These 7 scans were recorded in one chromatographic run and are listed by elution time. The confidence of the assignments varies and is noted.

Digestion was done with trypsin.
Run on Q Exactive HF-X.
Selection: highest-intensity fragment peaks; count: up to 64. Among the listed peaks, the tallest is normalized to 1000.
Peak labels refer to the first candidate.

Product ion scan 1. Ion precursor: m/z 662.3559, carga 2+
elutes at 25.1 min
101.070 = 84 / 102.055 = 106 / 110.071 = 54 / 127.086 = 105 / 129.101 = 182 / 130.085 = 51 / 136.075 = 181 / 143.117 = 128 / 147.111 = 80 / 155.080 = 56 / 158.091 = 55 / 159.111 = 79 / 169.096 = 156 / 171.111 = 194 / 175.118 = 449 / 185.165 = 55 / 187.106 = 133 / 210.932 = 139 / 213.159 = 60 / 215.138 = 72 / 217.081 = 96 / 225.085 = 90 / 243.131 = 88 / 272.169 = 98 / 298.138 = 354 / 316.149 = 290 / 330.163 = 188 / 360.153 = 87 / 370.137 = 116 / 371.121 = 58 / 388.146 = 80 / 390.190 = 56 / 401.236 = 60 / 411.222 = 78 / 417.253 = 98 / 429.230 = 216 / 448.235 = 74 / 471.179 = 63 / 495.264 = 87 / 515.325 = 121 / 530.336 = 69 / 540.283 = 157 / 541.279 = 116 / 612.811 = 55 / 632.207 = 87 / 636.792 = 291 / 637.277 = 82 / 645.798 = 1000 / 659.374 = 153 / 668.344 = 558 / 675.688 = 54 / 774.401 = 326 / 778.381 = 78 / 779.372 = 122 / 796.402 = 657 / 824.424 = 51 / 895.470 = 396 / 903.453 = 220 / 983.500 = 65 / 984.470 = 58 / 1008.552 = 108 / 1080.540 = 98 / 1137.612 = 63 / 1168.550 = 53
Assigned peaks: 175.12 (y1 +R); 540.28 (y4 +HVE); 668.34 (y6 +GA); 796.40 (y7 +Q); 895.47 (y8 +V); 448.24 (y8 2+); 1008.55 (y9 +L); 612.81 (y11 2+ +SE); 187.11 (b2 +VS); 316.15 (b3 +E); 429.23 (b4 +L); 158.09 (y1-NH3); 778.38 (y7-H2O); 779.37 (y7-NH3); 390.19 (y7-NH3 2+); 169.10 (b2-H2O); 298.14 (b3-H2O); 411.22 (b4-H2O); 903.45 (b9-H2O); 159.11 (a2); 401.24 (a4); 185.17 (internal LV-CO); 213.16 (internal LV); 215.14 (internal EL-CO); 217.08 (internal SE); 243.13 (internal EL); 330.16 (internal SEL); 101.07 (Imm-Q); 102.06 (Imm-E); 110.07 (Imm-H)
Rank 1: VSELVQGAHVER
How sure: very high, 99%
Elemental formula: C56H94N18O19; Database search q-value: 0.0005; Order not shown by the fragments: G7-A8, H9-E11

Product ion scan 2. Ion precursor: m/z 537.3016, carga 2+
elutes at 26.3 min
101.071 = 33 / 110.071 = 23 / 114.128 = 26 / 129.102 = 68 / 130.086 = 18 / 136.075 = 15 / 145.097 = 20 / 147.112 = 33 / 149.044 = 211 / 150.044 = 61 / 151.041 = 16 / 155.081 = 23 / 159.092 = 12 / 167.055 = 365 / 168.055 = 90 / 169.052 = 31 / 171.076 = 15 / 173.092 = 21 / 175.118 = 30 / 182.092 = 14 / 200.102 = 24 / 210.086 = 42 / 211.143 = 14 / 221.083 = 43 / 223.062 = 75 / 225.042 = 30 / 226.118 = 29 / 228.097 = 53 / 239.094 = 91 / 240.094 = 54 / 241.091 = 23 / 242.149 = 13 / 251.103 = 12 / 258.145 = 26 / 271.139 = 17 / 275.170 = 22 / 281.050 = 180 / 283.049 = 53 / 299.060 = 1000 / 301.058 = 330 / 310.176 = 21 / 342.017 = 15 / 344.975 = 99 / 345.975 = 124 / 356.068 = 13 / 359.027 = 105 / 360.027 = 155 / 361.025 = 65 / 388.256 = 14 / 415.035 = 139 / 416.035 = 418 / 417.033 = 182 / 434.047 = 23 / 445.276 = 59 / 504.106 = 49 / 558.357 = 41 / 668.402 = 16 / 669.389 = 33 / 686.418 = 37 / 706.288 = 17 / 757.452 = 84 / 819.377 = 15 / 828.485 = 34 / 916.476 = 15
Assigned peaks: 147.11 (y1 +K); 275.17 (y2 +Q); 388.26 (y3 +L); 445.28 (y4 +G); 558.36 (y5 +I); 686.42 (y6 +Q); 757.45 (y7 +A); 828.49 (y8 +A); 129.10 (y1-H2O); 130.09 (y1-NH3); 258.15 (y2-NH3); 669.39 (y6-NH3); 228.10 (b3-H2O); 101.07 (Imm-Q)
Rank 1: GSTAAQIGLQK
How sure: high, 90%
Elemental formula: C45H80N14O16; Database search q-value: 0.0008; Order not shown by the fragments: G1-T3

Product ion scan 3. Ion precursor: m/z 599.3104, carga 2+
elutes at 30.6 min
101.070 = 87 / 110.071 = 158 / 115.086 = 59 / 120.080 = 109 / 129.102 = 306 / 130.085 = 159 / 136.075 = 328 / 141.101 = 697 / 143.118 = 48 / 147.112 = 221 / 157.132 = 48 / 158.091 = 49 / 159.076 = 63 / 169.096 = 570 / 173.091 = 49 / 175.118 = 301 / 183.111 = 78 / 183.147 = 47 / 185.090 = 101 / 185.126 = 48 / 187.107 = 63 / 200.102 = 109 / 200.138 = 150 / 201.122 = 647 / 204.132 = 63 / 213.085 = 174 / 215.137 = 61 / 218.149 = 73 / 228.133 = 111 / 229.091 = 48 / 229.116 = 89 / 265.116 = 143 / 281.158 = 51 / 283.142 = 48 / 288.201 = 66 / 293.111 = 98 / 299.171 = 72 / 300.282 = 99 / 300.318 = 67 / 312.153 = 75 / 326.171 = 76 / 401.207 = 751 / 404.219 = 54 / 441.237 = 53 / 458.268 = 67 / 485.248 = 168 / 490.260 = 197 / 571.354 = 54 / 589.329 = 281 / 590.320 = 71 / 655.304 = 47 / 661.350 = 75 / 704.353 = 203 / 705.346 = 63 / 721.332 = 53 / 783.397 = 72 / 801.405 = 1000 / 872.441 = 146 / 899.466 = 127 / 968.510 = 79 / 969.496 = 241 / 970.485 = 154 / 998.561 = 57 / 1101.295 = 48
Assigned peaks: 147.11 (y1 +K); 218.15 (y2 +A); 490.26 (y5 +GTN); 589.33 (y6 +V); 704.35 (y7 +D); 801.41 (y8 +P); 401.21 (y8 2+); 872.44 (y9 +A); 969.50 (y10 +P); 485.25 (y10 2+); 229.12 (b2 +DI); 326.17 (b3 +P); 129.10 (y1-H2O); 130.09 (y1-NH3); 200.14 (y2-H2O); 783.40 (y8-H2O); 201.12 (a2); 141.10 (internal PA-CO); 159.08 (internal GT); 169.10 (internal PA); 185.09 (internal PD-CO); 213.09 (internal PD); 312.15 (internal PDV)
Rank 1: DIPAPDVGTNAK
How sure: very high, 99%
Elemental formula: C51H84N14O19; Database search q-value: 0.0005; Order not shown by the fragments: D1-I2, G8-N10

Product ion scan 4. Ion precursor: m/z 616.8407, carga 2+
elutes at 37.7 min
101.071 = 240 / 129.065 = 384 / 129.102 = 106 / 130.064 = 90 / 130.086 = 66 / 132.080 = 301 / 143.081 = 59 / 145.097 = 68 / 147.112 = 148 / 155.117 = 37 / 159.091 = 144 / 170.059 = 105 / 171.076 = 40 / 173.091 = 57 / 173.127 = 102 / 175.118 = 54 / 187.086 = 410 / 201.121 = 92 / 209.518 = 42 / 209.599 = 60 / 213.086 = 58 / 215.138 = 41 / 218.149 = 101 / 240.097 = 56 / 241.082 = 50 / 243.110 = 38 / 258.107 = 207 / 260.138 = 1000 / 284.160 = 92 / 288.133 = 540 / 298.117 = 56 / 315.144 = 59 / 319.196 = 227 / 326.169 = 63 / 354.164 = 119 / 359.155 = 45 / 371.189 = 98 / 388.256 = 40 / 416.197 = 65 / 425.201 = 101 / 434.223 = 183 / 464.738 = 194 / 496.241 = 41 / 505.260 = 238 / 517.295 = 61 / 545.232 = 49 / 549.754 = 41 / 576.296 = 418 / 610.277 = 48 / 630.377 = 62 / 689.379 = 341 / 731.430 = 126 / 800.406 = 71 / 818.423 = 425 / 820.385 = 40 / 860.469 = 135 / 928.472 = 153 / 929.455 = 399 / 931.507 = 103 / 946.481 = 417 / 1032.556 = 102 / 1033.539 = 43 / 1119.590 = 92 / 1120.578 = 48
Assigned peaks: 147.11 (y1 +K); 388.26 (y3 +QL); 517.30 (y4 +E); 630.38 (y5 +L); 731.43 (y6 +T); 860.47 (y7 +E); 931.51 (y8 +A); 1032.56 (y9 +T); 1119.59 (y10 +S); 201.12 (b2 +IS); 129.10 (y1-H2O); 130.09 (y1-NH3); 284.16 (b3-H2O); 173.13 (a2); 101.07 (Imm-Q)
Rank 1: ISTAETLEQLK
How sure: low, 45%
Lower-ranked matches: LSTAETLEQLK [low, 45%]
Mass alone cannot separate the I and L versions.

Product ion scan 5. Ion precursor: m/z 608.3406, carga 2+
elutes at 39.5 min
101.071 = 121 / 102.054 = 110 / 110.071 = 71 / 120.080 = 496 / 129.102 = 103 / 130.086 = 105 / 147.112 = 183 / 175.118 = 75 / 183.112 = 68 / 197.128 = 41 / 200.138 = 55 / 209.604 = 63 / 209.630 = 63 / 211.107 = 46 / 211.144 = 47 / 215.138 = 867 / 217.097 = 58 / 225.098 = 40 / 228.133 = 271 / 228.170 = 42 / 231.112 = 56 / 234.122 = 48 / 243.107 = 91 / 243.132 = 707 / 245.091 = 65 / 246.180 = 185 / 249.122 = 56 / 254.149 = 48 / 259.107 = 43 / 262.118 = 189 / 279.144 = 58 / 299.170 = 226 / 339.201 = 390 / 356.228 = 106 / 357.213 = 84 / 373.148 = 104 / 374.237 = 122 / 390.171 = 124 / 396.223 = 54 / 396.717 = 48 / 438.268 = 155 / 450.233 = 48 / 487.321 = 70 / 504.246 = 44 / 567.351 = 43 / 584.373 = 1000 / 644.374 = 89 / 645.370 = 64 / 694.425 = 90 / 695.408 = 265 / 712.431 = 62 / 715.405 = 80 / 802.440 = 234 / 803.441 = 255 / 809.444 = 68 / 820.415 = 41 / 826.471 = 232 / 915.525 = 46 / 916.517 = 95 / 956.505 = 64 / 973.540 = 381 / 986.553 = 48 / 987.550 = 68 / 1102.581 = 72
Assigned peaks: 147.11 (y1 +K); 246.18 (y2 +V); 374.24 (y3 +Q); 487.32 (y4 +L); 584.37 (y5 +P); 712.43 (y6 +Q); 826.47 (y7 +N); 973.54 (y8 +F); 1102.58 (y9 +E); 243.13 (b2 +LE); 504.25 (b4 +FN); 129.10 (y1-H2O); 130.09 (y1-NH3); 228.17 (y2-H2O); 356.23 (y3-H2O); 357.21 (y3-NH3); 567.35 (y5-NH3); 695.41 (y6-NH3); 809.44 (y7-NH3); 956.51 (y8-NH3); 215.14 (a2); 200.14 (internal QV-CO); 211.14 (internal PL); 228.13 (internal QV); 234.12 (internal FN-CO); 243.11 (internal NQ); 262.12 (internal FN); 339.20 (internal QPL); 438.27 (internal PLQV); 101.07 (Imm-Q); 102.05 (Imm-E); 120.08 (Imm-F)
Rank 1: LEFNQPLQVK
How sure: very high, 99%
Elemental formula: C56H90N14O16; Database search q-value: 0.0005; Order not shown by the fragments: none

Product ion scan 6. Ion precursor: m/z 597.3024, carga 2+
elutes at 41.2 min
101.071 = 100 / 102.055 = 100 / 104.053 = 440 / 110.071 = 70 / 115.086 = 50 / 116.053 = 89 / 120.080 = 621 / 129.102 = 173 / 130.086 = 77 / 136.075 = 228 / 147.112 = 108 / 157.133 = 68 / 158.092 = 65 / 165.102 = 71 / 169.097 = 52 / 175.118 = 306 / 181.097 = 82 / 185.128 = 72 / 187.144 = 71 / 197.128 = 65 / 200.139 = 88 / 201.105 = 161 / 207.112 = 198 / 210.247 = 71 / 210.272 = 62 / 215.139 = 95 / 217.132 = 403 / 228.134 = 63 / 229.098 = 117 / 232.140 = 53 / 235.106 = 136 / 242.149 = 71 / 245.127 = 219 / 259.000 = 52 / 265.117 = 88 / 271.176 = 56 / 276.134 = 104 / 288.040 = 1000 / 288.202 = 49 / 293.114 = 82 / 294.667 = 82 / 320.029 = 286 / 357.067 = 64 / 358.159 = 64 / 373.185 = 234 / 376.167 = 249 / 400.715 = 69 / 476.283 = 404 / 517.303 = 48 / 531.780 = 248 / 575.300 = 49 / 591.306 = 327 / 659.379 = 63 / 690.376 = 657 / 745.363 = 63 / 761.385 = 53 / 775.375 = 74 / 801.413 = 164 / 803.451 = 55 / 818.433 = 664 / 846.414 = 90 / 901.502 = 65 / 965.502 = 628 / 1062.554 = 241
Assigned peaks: 175.12 (y1 +R); 288.20 (y2 +L); 476.28 (y4 +ST); 591.31 (y5 +D); 690.38 (y6 +V); 818.43 (y7 +Q); 965.50 (y8 +F); 1062.55 (y9 +P); 531.78 (y9 2+); 229.10 (b2 +MP); 376.17 (b3 +F); 158.09 (y1-NH3); 271.18 (y2-NH3); 801.41 (y7-NH3); 400.72 (y7-H2O 2+); 358.16 (b3-H2O); 201.11 (a2); 187.14 (internal TL-CO); 197.13 (internal TL-H2O); 200.14 (internal QV-CO); 215.14 (internal TL); 217.13 (internal PF-CO); 228.13 (internal QV); 245.13 (internal PF); 276.13 (internal FQ); 373.19 (internal PFQ); 101.07 (Imm-Q); 104.05 (Imm-M); 120.08 (Imm-F)
Rank 1: MPFQVDSTLR
How sure: very high, 99%
Elemental formula: C52H84N14O16S; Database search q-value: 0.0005; Order not shown by the fragments: S7-T8

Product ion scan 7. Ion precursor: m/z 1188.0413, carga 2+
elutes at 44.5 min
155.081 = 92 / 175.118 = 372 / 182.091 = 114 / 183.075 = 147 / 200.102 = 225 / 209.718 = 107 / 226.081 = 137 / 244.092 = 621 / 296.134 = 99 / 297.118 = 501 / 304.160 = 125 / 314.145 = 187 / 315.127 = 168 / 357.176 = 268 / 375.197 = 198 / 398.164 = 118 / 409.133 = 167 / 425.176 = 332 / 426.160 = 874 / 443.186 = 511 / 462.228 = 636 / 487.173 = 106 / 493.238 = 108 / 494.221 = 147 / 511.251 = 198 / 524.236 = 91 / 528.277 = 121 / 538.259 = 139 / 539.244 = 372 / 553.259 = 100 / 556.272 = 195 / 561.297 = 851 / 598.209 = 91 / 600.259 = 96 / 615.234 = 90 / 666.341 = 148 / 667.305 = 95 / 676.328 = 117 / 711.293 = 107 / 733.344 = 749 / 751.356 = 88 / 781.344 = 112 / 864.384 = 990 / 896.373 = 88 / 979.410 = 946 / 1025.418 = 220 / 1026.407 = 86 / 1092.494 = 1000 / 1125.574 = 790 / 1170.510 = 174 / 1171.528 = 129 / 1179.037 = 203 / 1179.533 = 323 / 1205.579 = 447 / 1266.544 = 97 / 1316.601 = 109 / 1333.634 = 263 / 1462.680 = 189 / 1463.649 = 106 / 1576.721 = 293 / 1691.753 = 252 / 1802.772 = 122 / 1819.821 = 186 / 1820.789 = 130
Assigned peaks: 175.12 (y1 +R); 304.16 (y2 +E); 375.20 (y3 +A); 462.23 (y4 +S); 561.30 (y5 +V); 676.33 (y6 +D); 733.34 (y7 +G); 864.38 (y8 +M); 979.41 (y9 +D); 1092.49 (y10 +L); 1205.58 (y11 +I); 1333.63 (y12 +Q); 1462.68 (y13 +E); 1576.72 (y14 +N); 1691.75 (y15 +D); 200.10 (b2 +QA); 314.15 (b3 +N); 443.19 (b4 +E); 556.27 (b5 +I); 1316.60 (y12-NH3); 1802.77 (y16-NH3); 182.09 (b2-H2O); 183.08 (b2-NH3); 296.13 (b3-H2O); 297.12 (b3-NH3); 425.18 (b4-H2O); 426.16 (b4-NH3); 538.26 (b5-H2O); 539.24 (b5-NH3); 667.31 (b6-NH3); 781.34 (b7-H2O); 896.37 (b8-NH3); 1025.42 (b9-NH3); 1266.54 (b11-NH3); 528.28 (a5); 1179.04 (precursor-H2O 2+); 1179.53 (precursor-NH3 2+); 226.08 (internal NE-H2O); 244.09 (internal NE); 315.13 (internal ANE); 357.18 (internal NEI); 487.17 (internal QDNE)
Rank 1: QANEIQDNEQILDMGDVSAER
How sure: very high, 99%
Elemental formula: C95H155N29O40S; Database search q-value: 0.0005; Order not shown by the fragments: Q1-A2